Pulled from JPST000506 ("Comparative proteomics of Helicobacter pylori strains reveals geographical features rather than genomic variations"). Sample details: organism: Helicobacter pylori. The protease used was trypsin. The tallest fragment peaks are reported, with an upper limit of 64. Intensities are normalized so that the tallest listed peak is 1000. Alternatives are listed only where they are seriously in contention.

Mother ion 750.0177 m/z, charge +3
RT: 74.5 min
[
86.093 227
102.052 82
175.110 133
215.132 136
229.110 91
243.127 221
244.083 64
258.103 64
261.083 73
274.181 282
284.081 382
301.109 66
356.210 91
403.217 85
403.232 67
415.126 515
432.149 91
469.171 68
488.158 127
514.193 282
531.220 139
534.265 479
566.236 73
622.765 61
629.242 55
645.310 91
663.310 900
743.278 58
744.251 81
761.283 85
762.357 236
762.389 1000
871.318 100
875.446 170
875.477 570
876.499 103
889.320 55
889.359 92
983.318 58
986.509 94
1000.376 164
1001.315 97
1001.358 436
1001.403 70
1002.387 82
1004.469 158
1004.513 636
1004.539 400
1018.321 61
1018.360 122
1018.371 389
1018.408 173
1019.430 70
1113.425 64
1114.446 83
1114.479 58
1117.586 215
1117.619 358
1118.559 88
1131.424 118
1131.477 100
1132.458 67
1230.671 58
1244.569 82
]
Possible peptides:
1. QD[+57.0215]MVDDQELLELVEMEVR (40%)
2. [+57.0215]-QDMVDDQELLELVEMEVR (20%)
3. QDM[+57.0215]VDDQELLELVEMEVR (15%)
Observed mass: 2247.031 Da
Peak labels under the best match: 403.23 (y3) | 534.27 (y4) | 663.31 (y5) | 762.39 (y6) | 875.48 (y7) | 1004.51 (y8) | 1117.59 (y9) | 1230.67 (y10) | 301.11 (b2) | 432.15 (b3) | 531.22 (b4) | 761.28 (b6) | 889.32 (b7) | 1018.37 (b8) | 1131.48 (b9) | 1244.57 (b10) | 645.31 (y5-H2O) | 986.51 (y8-H2O) | 415.13 (b3-NH3) | 514.19 (b4-NH3) | 743.28 (b6-H2O) | 744.25 (b6-NH3) | 871.32 (b7-H2O) | 1000.38 (b8-H2O) | 1001.36 (b8-NH3) | 1114.45 (b9-NH3) | 488.16 (internal DDQE) | 86.09 (immonium L/I)